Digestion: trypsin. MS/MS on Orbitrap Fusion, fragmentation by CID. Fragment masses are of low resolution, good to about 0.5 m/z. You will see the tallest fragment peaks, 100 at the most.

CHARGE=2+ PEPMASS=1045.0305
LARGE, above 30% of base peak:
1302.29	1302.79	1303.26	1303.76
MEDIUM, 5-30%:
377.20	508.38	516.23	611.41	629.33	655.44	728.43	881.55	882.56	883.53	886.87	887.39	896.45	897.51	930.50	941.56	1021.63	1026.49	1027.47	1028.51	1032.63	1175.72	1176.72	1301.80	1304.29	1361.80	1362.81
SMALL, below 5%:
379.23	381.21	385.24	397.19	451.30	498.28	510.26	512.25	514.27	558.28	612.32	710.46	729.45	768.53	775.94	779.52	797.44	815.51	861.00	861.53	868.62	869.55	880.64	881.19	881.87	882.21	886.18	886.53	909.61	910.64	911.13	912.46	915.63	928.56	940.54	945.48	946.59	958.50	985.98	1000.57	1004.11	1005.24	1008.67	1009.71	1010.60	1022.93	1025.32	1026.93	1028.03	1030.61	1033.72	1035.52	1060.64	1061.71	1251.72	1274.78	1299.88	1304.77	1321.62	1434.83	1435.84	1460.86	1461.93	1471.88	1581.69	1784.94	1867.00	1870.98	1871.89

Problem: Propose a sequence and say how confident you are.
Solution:
- [Acetyl]-AEGDTLVSVDYEIFGK[iTRAQ8plex]	99%

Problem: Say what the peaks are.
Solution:
397.19: b4-H2O
451.30: y1
498.28: b5-H2O
508.38: y2
516.23: b5
611.41: b6-H2O
629.33: b6
655.44: y3
710.46: b7-H2O
728.43: b7
729.45: b7 iso1
768.53: y4
797.44: b8-H2O
815.51: b8
880.64: y5-NH3
896.45: b9-H2O
1060.64: y6
1175.72: y7
1176.72: y7 iso1
1274.78: y8
1321.62: b12
1361.80: y9
1362.81: y9 iso1
1434.83: b13
1435.84: b13 iso1
1460.86: y10
1461.93: y10 iso1
1581.69: b14

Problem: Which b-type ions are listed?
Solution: b5, b6, b7, b8, b12, b13 and b14.

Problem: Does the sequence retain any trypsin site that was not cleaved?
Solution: Missed sites: 0.

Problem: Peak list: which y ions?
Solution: y1, y2, y3, y4, y6, y7, y8, y9 and y10.

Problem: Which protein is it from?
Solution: acylphosphatase (Acyp1, A0A0G2K899), residues 117 to 132.